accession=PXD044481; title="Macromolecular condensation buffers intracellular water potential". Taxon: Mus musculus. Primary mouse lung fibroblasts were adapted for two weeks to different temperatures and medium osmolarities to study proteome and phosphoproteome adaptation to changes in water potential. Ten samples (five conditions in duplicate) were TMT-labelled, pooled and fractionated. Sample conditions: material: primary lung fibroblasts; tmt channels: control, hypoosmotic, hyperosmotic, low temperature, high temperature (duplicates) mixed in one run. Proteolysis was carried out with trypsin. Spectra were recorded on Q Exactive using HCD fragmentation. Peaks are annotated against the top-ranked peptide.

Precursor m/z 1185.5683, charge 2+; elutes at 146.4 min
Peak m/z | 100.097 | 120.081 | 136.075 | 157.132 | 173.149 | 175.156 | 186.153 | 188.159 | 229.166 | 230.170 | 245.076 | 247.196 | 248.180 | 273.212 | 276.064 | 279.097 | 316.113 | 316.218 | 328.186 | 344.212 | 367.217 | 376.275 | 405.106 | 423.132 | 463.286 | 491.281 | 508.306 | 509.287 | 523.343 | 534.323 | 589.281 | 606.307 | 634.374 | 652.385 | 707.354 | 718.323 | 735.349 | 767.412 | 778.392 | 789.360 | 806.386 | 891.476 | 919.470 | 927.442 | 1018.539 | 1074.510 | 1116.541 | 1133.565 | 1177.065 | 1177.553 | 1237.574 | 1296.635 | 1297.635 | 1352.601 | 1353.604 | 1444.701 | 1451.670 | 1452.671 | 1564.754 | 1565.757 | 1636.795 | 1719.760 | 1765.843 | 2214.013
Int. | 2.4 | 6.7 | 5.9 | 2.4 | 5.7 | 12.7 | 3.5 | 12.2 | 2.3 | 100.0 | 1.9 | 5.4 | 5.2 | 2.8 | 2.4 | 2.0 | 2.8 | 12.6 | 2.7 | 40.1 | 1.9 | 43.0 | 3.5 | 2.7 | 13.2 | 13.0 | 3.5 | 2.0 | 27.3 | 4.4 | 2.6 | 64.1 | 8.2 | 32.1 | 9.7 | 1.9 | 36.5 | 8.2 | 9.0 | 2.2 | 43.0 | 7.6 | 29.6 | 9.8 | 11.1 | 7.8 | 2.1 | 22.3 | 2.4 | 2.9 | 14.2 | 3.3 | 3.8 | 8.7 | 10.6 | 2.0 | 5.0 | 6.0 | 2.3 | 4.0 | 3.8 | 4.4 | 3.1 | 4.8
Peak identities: 376.275: y1 +K[+229.1629], 523.343: y2 +F, 652.385: y3 +E, 767.412: y4 +D, 927.442: y5 +C[+57.0215], 1074.510: y6 +F, 1237.574: y7 +Y, 1352.601: y8 +D, 1451.670: y9 +V, 1564.754: y10 +L, 344.212: b1 +[+229.1629]-N, 491.281: b2 +F, 606.307: b3 +D, 735.349: b4 +E, 806.386: b5 +A, 919.470: b6 +L, 1018.539: b7 +V, 1133.565: b8 +D, 1296.635: b9 +Y, 634.374: y3-18, 589.281: b3-17, 718.323: b4-17, 789.360: b5-17, 1116.541: b8-17, 316.218: a1, 463.286: a2, 707.354: a4, 778.392: a5, 891.476: a6, 1177.065: p-17^2, 245.076: internal DE, 276.064: internal C[+57.0215]D, 279.097: internal DY, 316.113: internal DEA, 328.186: internal LVD, 405.106: internal C[+57.0215]DE, 423.132: internal FC[+57.0215]D, 120.081: immonium F, 136.075: immonium Y, 230.170: intact tag, 1297.635: b9 isotope, 1353.604: y8 isotope, 1452.671: y9 isotope, 1565.757: y10 isotope
First choice: [+229.1629]-NFDEALVDYFC[+57.0215]DEFK[+229.1629]
Assignment confidence: 99%
Runners-up: n/a
Formula: C103[13C]8H158N20[15N]2O33S; Calculated monoisotopic mass: 2369.1291 Da; Precursor mass error: -3.0 ppm; Explained intensity: 88%; Bonds covered: 14 of 14; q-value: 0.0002; Protein match: Heat shock 70 kDa protein 4L (Hspa4l, P48722); Taxon: Mus musculus; Observed mass: 2369.122 Da